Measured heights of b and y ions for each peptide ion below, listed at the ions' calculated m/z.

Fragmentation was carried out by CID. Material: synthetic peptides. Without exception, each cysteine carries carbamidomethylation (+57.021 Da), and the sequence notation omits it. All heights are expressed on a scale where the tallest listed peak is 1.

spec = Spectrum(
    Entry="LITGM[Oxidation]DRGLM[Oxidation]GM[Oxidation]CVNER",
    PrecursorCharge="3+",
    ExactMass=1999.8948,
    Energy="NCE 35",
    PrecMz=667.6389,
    peaks=[(887.871,1.00,"y15++"),(837.347,0.12,"y14++"),(514.702,0.04,"y8++"),(227.175,0.03,"b2"),(560.778,0.03,"b10++"),(881.360,0.03,"y7"),(677.304,0.03,"y5"),(677.805,0.03,"y11++"),(808.836,0.03,"y13++"),(647.307,0.02,"b6"),(735.318,0.02,"y12++"),(418.204,0.02,"y3"),(571.244,0.02,"y9++"),(944.413,0.02,"y16++"),(328.223,0.02,"b3"),(792.356,0.02,"b14++"),(973.514,0.01,"b9"),(1028.396,0.01,"y8"),(517.273,0.01,"y4"),(913.899,0.01,"b16++"),(589.289,0.01,"b11++"),(441.184,0.01,"y7++"),(849.378,0.01,"b15++"),(742.822,0.01,"b13++"),(487.260,0.01,"b9++"),(803.408,0.01,"b7"),(1120.549,0.01,"b10"),(385.245,0.01,"b4"),(599.754,0.01,"y10++"),(304.162,0.01,"y2"),(824.339,0.01,"y6"),(860.429,0.01,"b8"),(532.280,0.01,"b5"),(402.208,0.01,"b7++"),(412.673,0.01,"y6++"),(339.155,0.01,"y5++"),(430.718,0.01,"b8++"),(259.140,0.01,"y4++"),(1177.570,0.01,"b11"),(1198.501,0.01,"y10"),(1141.480,0.01,"y9"),(1324.606,0.01,"b12"),(662.807,0.01,"b12++")]
)

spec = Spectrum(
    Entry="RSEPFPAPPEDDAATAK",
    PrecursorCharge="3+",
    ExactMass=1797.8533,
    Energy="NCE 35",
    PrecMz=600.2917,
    peaks=[(507.741,1.00,"y10++"),(785.394,0.42,"b7"),(617.304,0.12,"b5"),(591.786,0.09,"y12++"),(1014.474,0.09,"y10"),(393.201,0.07,"b7++"),(917.421,0.06,"y9"),(357.682,0.05,"b6++"),(441.727,0.05,"b8++"),(373.183,0.03,"b3"),(665.320,0.01,"y13++"),(554.775,0.01,"b10++"),(740.839,0.01,"b14++"),(470.236,0.01,"b4"),(1085.511,0.01,"y11"),(576.299,0.01,"y6"),(309.156,0.01,"b5++"),(691.326,0.01,"y7"),(459.214,0.01,"y9++"),(490.253,0.01,"b9++"),(244.140,0.01,"b2"),(461.272,0.01,"y5"),(218.150,0.01,"y2"),(791.363,0.01,"b15++"),(1182.564,0.01,"y12"),(713.846,0.01,"y14++"),(820.368,0.01,"y8"),(543.259,0.01,"y11++"),(390.235,0.01,"y4"),(705.320,0.01,"b13++"),(346.167,0.01,"y7++"),(187.095,0.01,"b3++"),(235.622,0.01,"b4++"),(319.198,0.01,"y3"),(669.802,0.01,"b12++"),(882.447,0.01,"b8"),(231.140,0.01,"y5++"),(612.288,0.01,"b11++"),(1108.542,0.01,"b10")]
)

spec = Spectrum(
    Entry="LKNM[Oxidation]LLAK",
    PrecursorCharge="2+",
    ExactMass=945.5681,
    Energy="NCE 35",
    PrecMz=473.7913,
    peaks=[(705.396,1.00,"y6"),(417.249,0.25,"y7++"),(800.470,0.20,"b7"),(729.433,0.19,"b6"),(242.186,0.17,"b2"),(218.150,0.13,"y2"),(331.234,0.07,"y3"),(444.318,0.05,"y4"),(591.353,0.05,"y5"),(147.113,0.05,"y1"),(616.349,0.04,"b5"),(356.229,0.03,"b3"),(833.491,0.03,"y7"),(503.265,0.02,"b4"),(400.739,0.02,"b7++"),(365.220,0.01,"b6++"),(252.136,0.01,"b4++"),(353.202,0.01,"y6++"),(296.180,0.01,"y5++")]
)

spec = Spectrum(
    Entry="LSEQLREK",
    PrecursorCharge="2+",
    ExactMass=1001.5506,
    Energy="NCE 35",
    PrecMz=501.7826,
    peaks=[(445.241,1.00,"y7++"),(673.399,0.39,"y5"),(802.442,0.32,"y6"),(545.341,0.31,"y4"),(401.725,0.31,"y6++"),(432.257,0.28,"y3"),(856.452,0.25,"b7"),(727.410,0.16,"b6"),(889.474,0.14,"y7"),(458.225,0.12,"b4"),(201.123,0.09,"b2"),(276.155,0.04,"y2"),(428.730,0.04,"b7++"),(337.203,0.04,"y5++"),(571.309,0.03,"b5"),(147.113,0.03,"y1"),(330.166,0.03,"b3"),(364.208,0.01,"b6++"),(273.174,0.01,"y4++")]
)

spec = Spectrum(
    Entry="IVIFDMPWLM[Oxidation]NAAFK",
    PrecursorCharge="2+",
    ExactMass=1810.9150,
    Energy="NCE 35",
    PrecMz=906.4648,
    peaks=[(1093.550,1.00,"y9"),(800.389,0.53,"y13++"),(1339.617,0.53,"y11"),(719.380,0.49,"b6"),(1224.590,0.34,"y10"),(550.298,0.31,"y5"),(1665.817,0.30,"b14"),(816.432,0.23,"b7"),(436.255,0.21,"y4"),(1115.596,0.18,"b9"),(588.339,0.18,"b5"),(1486.686,0.16,"y12"),(1262.631,0.15,"b10"),(697.334,0.13,"y6"),(996.497,0.13,"y8"),(849.923,0.12,"y14++"),(670.312,0.12,"y11++"),(473.312,0.10,"b4"),(1518.748,0.09,"b13"),(294.181,0.09,"y2"),(743.846,0.08,"y12++"),(326.244,0.07,"b3"),(498.752,0.07,"y8++"),(547.279,0.06,"y9++"),(1376.674,0.05,"b11"),(365.218,0.02,"y3")]
)